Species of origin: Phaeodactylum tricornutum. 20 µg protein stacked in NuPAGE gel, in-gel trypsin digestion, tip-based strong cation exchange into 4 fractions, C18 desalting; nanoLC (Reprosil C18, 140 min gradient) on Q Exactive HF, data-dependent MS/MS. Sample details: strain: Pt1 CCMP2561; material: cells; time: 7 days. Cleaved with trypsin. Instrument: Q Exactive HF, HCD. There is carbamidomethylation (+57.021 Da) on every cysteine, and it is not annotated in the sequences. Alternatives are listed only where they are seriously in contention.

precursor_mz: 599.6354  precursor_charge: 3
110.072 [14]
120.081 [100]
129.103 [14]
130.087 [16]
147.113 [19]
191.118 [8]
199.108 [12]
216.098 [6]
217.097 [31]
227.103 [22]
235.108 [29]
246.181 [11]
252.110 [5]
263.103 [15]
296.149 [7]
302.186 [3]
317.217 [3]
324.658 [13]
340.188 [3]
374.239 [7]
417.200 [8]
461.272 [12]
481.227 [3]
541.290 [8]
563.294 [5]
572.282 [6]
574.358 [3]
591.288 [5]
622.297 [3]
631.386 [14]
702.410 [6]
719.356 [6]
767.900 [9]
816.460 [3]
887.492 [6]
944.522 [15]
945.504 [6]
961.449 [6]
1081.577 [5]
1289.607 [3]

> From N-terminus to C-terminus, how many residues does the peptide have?
A total of 18 residues.

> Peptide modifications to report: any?
No, none.

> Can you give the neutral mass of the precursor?
1795.884 Da, calculated as (m/z − 1.00728) × 3.

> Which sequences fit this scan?
FDPEINHGANAGLSGAVK, 0.99

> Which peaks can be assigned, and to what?
147.11 y1 +K; 246.18 y2 +V; 317.22 y3 +A; 374.24 y4 +G; 461.27 y5 +S; 574.36 y6 +L; 631.39 y7 +G; 702.41 y8 +A; 816.46 y9 +N; 887.49 y10 +A; 944.52 y11 +G; 1081.58 y12 +H; 541.29 y12²⁺; 767.90 y16²⁺; 263.10 b2 +FD; 129.10 y1-H2O; 130.09 y1-NH3; 235.11 a2; 199.11 int(PE-CO); 216.10 int(SGA); 227.10 int(PE); 252.11 int(NH); 340.19 int(PEI); 591.29 int(PEINH); 110.07 Imm-H; 120.08 Imm-F